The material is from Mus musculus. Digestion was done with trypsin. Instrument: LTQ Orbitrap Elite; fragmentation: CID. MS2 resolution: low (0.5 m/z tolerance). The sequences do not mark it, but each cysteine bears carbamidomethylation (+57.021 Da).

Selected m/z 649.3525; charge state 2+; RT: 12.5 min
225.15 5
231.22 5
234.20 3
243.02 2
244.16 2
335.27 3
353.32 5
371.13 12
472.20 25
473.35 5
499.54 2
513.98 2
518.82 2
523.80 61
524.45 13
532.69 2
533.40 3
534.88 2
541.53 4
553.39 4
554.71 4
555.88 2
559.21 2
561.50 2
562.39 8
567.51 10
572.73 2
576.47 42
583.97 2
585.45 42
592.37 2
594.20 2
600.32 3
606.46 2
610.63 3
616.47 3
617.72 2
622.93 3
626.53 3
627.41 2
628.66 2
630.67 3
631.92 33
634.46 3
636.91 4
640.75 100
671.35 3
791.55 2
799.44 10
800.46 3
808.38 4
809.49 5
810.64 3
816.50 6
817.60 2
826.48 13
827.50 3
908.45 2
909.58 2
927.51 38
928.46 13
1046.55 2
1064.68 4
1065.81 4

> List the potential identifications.
SRIDQAQKHSK [almost certain]

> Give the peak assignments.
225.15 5 [unknown]
231.22 5 [unknown]
234.20 3 [y2]
243.02 2 [unknown]
244.16 2 [b2]
335.27 3 [unknown]
353.32 5 [unknown]
371.13 12 [y3]
472.20 25 [b4]
473.35 5 [b4 isotope]
499.54 2 [unknown]
513.98 2 [unknown]
518.82 2 [unknown]
523.80 61 [b9-H2O²⁺]
524.45 13 [unknown]
532.69 2 [unknown]
533.40 3 [unknown]
534.88 2 [unknown]
541.53 4 [unknown]
553.39 4 [unknown]
554.71 4 [unknown]
555.88 2 [unknown]
559.21 2 [unknown]
561.50 2 [unknown]
562.39 8 [unknown]
567.51 10 [b10-H2O²⁺]
572.73 2 [unknown]
576.47 42 [b10²⁺]
583.97 2 [unknown]
585.45 42 [unknown]
592.37 2 [unknown]
594.20 2 [unknown]
600.32 3 [b5]
606.46 2 [unknown]
610.63 3 [unknown]
616.47 3 [unknown]
617.72 2 [unknown]
622.93 3 [unknown]
626.53 3 [unknown]
627.41 2 [unknown]
628.66 2 [unknown]
630.67 3 [unknown]
631.92 33 [unknown]
634.46 3 [unknown]
636.91 4 [unknown]
640.75 100 [precursor-H2O²⁺]
671.35 3 [b6]
791.55 2 [unknown]
799.44 10 [b7]
800.46 3 [b7 isotope]
808.38 4 [y7-H2O]
809.49 5 [y7-NH3]
810.64 3 [y7-NH3 isotope]
816.50 6 [unknown]
817.60 2 [unknown]
826.48 13 [y7]
827.50 3 [y7 isotope]
908.45 2 [unknown]
909.58 2 [unknown]
927.51 38 [b8]
928.46 13 [b8 isotope]
1046.55 2 [b9-H2O]
1064.68 4 [b9]
1065.81 4 [unknown]

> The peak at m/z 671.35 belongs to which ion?
The m/z 671.35 peak is b6, meaning the first 6 residues (SRIDQA), charge 1+.

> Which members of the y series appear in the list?
y2, y3 and y7.

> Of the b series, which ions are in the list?
b2, b4, b5, b6, b7, b8, b9 and b10.

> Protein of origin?
Troponin T, fast skeletal muscle (Tnnt3, Q9QZ47), residues 247 to 257.